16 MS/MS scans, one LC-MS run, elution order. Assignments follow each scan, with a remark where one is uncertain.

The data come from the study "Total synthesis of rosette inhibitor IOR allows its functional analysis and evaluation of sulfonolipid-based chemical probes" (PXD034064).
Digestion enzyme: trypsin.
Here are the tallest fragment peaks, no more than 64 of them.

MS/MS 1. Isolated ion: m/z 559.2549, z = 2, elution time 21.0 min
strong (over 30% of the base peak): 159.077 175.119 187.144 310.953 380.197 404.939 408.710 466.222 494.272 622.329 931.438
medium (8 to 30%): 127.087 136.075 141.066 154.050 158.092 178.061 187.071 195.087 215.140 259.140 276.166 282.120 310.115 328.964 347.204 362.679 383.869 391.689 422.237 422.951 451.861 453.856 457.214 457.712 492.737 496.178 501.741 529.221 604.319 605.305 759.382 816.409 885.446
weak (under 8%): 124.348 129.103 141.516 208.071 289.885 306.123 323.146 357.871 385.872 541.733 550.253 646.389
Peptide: DAN(deam)GHQFATR
Confidence in the match: 99%
Assigned peaks:
175.12  y1
276.17  y2
347.20  y3
494.27  y4
622.33  y5
759.38  y6
380.20  y6++
816.41  y7
408.71  y7++
931.44  y8
466.22  y8++
501.74  y9++
187.07  b2
496.18  b5
158.09  y1-NH3
259.14  y2-NH3
604.32  y5-H2O
605.31  y5-NH3
457.21  y8-H2O++
457.71  y8-NH3++
492.74  y9-H2O++
159.08  a2
550.25  prec-H2O++
195.09  int. GH
310.12  int. N(deam)GH
323.15  int. GHQ

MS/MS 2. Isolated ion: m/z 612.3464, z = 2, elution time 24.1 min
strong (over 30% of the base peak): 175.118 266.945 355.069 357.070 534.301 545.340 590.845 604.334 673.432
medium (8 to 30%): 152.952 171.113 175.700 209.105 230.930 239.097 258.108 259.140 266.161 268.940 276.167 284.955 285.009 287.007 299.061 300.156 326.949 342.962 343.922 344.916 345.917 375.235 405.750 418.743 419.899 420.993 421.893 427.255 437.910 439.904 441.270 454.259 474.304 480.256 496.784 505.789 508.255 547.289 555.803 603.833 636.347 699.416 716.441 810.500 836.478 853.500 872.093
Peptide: LGEAHK(carb)AVVTR
Confidence in the match: 90%
Assigned peaks:
175.12  y1
276.17  y2
375.24  y3
474.30  y4
545.34  y5
716.44  y6
853.50  y7
427.26  y7++
555.80  y10++
171.11  b2
300.16  b3
508.26  b5
259.14  y2-NH3
699.42  y6-NH3
836.48  y7-NH3
418.74  y7-NH3++
454.26  y8-NH3++
547.29  y10-NH3++
480.26  a5
603.83  prec-NH3++
258.11  int. GEA

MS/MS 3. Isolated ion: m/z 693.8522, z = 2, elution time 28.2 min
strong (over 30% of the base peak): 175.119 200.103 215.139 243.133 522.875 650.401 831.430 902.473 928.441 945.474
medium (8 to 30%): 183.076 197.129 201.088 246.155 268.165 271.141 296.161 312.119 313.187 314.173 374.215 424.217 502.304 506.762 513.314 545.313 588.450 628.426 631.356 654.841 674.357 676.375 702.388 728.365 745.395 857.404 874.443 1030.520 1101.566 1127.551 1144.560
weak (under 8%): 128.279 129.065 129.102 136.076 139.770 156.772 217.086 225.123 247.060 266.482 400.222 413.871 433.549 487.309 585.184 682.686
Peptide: EIAQAEAEK(carb)QAR
Confidence in the match: 90%
Assigned peaks:
175.12  y1
246.16  y2
374.22  y3
545.31  y4
674.36  y5
745.40  y6
874.44  y7
945.47  y8
1144.56  y10
243.13  b2
314.17  b3
728.37  y6-NH3
857.40  y7-NH3
928.44  y8-NH3
1127.55  y10-NH3
225.12  b2-H2O
296.16  b3-H2O
424.22  b4-H2O
215.14  a2
183.08  int. AE-H2O
200.10  int. AQ
201.09  int. AE
271.14  int. AQA
313.19  int. IAQ

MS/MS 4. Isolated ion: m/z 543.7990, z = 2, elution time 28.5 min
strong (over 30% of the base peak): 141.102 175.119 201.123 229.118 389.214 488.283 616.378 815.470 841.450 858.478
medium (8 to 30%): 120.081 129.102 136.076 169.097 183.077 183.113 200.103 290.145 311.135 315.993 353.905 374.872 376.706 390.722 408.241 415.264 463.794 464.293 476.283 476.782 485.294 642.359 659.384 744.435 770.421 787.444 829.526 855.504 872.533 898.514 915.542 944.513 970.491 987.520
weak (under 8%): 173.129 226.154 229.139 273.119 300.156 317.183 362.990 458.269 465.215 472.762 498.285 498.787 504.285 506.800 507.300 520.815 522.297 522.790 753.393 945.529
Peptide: VEAQK(carb)VVDR
Confidence in the match: 90%
Assigned peaks:
175.12  y1
290.15  y2
389.21  y3
488.28  y4
659.38  y5
787.44  y6
858.48  y7
987.52  y8
229.12  b2
300.16  b3
273.12  y2-NH3
642.36  y5-NH3
770.42  y6-NH3
841.45  y7-NH3
970.49  y8-NH3
201.12  a2
200.10  int. AQ

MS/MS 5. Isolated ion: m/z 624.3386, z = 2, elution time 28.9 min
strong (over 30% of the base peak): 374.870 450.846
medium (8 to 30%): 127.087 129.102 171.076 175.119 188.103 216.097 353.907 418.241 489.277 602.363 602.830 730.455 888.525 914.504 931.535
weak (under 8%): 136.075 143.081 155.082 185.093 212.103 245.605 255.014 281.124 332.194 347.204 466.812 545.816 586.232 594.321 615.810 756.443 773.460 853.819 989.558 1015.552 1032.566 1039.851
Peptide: NTTGTK(carb)LAATAR
Confidence in the match: 85%
Assigned peaks:
175.12  y1
347.20  y3
418.24  y4
489.28  y5
602.36  y6
773.46  y7
931.54  y9
1032.57  y10
216.10  b2
756.44  y7-NH3
914.50  y9-NH3
1015.55  y10-NH3
188.10  a2

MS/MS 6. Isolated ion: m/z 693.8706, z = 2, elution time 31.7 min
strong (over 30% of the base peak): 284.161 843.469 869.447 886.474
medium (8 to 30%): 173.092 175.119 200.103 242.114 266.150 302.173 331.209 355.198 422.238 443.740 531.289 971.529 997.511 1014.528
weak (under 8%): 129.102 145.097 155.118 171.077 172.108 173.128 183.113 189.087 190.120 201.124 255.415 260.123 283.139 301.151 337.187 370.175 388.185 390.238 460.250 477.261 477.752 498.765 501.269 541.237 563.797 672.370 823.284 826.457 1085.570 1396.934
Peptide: LSTAQPSK(carb)AEGVR
Confidence in the match: 90%
Assigned peaks:
175.12  y1
331.21  y3
460.25  y4
531.29  y5
886.47  y8
443.74  y8++
1014.53  y9
1085.57  y10
201.12  b2
302.17  b3
501.27  b5
869.45  y8-NH3
997.51  y9-NH3
498.77  y9-H2O++
183.11  b2-H2O
284.16  b3-H2O
355.20  b4-H2O
173.13  a2
145.10  int. TA-CO
171.08  int. ST-H2O
172.11  int. AQ-CO
173.09  int. TA
189.09  int. ST
200.10  int. AQ
242.11  int. STA-H2O
260.12  int. STA
283.14  int. TAQ-H2O
301.15  int. TAQ
388.19  int. STAQ

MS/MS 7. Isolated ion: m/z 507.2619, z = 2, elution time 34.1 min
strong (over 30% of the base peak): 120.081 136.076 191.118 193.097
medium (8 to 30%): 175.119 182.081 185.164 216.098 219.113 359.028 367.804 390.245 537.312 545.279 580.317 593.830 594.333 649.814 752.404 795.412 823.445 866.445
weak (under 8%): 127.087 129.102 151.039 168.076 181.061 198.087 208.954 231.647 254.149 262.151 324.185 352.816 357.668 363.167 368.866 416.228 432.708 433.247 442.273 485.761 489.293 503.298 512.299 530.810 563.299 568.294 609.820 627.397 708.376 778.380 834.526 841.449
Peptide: FASQFK(carb)SR
Confidence in the match: 85%
Assigned peaks:
175.12  y1
262.15  y2
433.25  y3
580.32  y4
708.38  y5
795.41  y6
866.45  y7
219.11  b2
416.23  y3-NH3
563.30  y4-NH3
778.38  y6-NH3
191.12  a2
363.17  int. SQF
120.08  imm F

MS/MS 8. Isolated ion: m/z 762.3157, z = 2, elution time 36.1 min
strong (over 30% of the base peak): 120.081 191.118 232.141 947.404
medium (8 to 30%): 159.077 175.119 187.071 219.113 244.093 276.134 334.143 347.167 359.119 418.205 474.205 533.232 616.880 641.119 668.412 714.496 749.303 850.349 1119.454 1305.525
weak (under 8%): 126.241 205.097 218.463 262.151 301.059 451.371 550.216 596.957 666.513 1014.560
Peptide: AFGEGDPTSEDAN(deam)GR
Confidence in the match: 99%
Assigned peaks:
175.12  y1
232.14  y2
347.17  y3
418.21  y4
533.23  y5
749.30  y7
850.35  y8
947.40  y9
474.21  y9++
1119.45  y11
1305.53  y13
219.11  b2
276.13  b3
191.12  a2
159.08  int. GE-CO
187.07  int. GE
205.10  int. FG
244.09  int. GEG
334.14  int. FGE
359.12  int. GEGD
120.08  imm F

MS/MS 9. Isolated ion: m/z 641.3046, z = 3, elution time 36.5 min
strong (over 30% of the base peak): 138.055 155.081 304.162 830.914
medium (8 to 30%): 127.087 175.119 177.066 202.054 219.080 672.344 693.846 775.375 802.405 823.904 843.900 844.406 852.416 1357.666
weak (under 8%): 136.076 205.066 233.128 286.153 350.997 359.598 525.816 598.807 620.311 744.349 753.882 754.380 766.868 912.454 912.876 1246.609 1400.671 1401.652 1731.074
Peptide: unknown

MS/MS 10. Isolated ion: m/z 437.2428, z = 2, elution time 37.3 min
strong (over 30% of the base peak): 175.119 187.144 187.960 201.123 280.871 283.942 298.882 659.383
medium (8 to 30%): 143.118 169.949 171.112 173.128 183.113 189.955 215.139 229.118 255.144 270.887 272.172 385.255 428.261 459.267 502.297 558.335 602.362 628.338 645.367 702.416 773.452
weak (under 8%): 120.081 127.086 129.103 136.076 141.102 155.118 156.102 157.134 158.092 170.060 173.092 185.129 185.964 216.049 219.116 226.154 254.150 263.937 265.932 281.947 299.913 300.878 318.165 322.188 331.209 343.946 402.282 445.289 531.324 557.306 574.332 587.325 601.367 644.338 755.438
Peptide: DLALTQGR
Confidence in the match: 30%
Not ruled out: DIAEK(carb)VR (30%)
Assigned peaks for the leading candidate:
175.12  y1
574.33  y5
645.37  y6
229.12  b2
158.09  y1-NH3
557.31  y5-NH3
628.34  y6-NH3
201.12  a2

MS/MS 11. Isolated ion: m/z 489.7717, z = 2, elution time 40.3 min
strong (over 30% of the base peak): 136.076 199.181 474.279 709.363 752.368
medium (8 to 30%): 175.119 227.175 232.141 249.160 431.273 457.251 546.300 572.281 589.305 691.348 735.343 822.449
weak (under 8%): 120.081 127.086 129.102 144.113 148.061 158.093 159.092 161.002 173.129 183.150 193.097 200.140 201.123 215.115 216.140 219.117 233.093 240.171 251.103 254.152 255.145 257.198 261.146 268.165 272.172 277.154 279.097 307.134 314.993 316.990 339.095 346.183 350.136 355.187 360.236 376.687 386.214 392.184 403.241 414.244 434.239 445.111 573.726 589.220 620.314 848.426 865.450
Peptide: LLYDAK(carb)GR
Confidence in the match: 85%
Assigned peaks:
175.12  y1
232.14  y2
403.24  y3
474.28  y4
589.31  y5
752.37  y6
376.69  y6++
865.45  y7
227.18  b2
158.09  y1-NH3
215.12  y2-NH3
386.21  y3-NH3
457.25  y4-NH3
572.28  y5-NH3
735.34  y6-NH3
848.43  y7-NH3
199.18  a2
249.16  int. LY-CO
251.10  int. YD-CO
277.15  int. LY
279.10  int. YD
350.14  int. YDA
392.18  int. LYD
136.08  imm Y

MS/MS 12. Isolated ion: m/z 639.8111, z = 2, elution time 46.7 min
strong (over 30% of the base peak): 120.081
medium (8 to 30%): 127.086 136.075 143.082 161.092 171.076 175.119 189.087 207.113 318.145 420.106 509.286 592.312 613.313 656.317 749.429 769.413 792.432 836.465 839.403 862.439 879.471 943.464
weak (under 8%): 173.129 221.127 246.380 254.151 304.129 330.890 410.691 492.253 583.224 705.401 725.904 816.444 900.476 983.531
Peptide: STFSSIM(ox)YK(carb)R
Confidence in the match: 90%
Assigned peaks:
175.12  y1
509.29  y3
656.32  y4
769.41  y5
943.46  y7
189.09  b2
492.25  y3-NH3
705.40  y5-CH4SO
792.43  y6-CH4SO
839.40  y6-NH3
879.47  y7-CH4SO
171.08  b2-H2O
318.15  b3-H2O
161.09  a2
120.08  imm F
136.08  imm Y

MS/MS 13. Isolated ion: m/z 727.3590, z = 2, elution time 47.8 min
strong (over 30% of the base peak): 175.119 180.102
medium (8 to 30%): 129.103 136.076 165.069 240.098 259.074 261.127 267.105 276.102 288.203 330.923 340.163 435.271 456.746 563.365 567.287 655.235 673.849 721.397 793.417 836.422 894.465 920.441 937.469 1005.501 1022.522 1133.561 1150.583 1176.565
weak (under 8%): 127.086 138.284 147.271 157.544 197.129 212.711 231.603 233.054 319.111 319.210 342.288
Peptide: (carb)-IM(ox)QQTDDKFLR
Confidence in the match: 65%
Assigned peaks:
175.12  y1
288.20  y2
435.27  y3
563.37  y4
793.42  y6
894.47  y7
1022.52  y8
1150.58  y9
1005.50  y8-NH3
1133.56  y9-NH3
567.29  y9-NH3++
129.10  a1

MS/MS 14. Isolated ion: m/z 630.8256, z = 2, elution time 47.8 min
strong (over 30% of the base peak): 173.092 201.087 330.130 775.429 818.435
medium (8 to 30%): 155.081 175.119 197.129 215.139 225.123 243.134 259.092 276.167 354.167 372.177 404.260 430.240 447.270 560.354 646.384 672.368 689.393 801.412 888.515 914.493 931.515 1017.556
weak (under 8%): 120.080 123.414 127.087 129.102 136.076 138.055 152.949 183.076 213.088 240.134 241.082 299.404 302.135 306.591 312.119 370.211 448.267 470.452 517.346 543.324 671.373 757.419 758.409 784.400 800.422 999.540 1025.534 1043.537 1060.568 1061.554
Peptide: AEELEELK(carb)TR
Confidence in the match: 90%
Assigned peaks:
175.12  y1
276.17  y2
447.27  y3
560.35  y4
689.39  y5
818.44  y6
931.52  y7
1060.57  y8
201.09  b2
330.13  b3
430.24  y3-NH3
543.32  y4-NH3
671.37  y5-H2O
672.37  y5-NH3
800.42  y6-H2O
801.41  y6-NH3
914.49  y7-NH3
1043.54  y8-NH3
183.08  b2-H2O
312.12  b3-H2O
173.09  a2
302.14  a3
215.14  int. EL-CO
225.12  int. EL-H2O
241.08  int. EE-H2O
243.13  int. EL
259.09  int. EE
354.17  int. EEL-H2O
372.18  int. EEL

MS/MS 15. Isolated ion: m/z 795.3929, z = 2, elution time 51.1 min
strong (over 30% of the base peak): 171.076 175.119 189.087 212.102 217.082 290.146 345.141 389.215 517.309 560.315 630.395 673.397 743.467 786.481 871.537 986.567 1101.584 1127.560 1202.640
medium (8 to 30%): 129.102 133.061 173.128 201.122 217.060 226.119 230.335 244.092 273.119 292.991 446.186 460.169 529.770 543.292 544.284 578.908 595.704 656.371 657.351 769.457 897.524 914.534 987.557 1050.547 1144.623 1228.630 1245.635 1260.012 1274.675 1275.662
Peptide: TDQTDDQLIK(carb)VDR
Confidence in the match: 60%
Assigned peaks:
175.12  y1
290.15  y2
389.22  y3
560.32  y4
673.40  y5
786.48  y6
914.53  y7
1245.64  y10
217.08  b2
345.14  b3
446.19  b4
273.12  y2-NH3
543.29  y4-NH3
656.37  y5-NH3
769.46  y6-NH3
897.52  y7-NH3
1127.56  y9-NH3
1228.63  y10-NH3
189.09  a2
244.09  int. DQ
460.17  int. DQTD

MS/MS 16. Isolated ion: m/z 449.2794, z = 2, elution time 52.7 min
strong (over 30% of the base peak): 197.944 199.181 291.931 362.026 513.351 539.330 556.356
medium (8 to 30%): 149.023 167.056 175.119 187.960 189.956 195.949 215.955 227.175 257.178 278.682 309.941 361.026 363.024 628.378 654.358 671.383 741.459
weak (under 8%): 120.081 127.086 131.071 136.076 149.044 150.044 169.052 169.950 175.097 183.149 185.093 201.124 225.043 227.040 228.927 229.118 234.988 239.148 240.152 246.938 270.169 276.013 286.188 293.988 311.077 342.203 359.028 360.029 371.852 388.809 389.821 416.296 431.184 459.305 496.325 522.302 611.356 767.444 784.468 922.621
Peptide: ILDPLK(carb)R
Confidence in the match: 80%
Assigned peaks:
175.12  y1
459.31  y3
556.36  y4
278.68  y4++
671.38  y5
784.47  y6
227.18  b2
342.20  b3
539.33  y4-NH3
270.17  y4-NH3++
654.36  y5-NH3
767.44  y6-NH3
199.18  a2
201.12  int. LD-CO
229.12  int. LD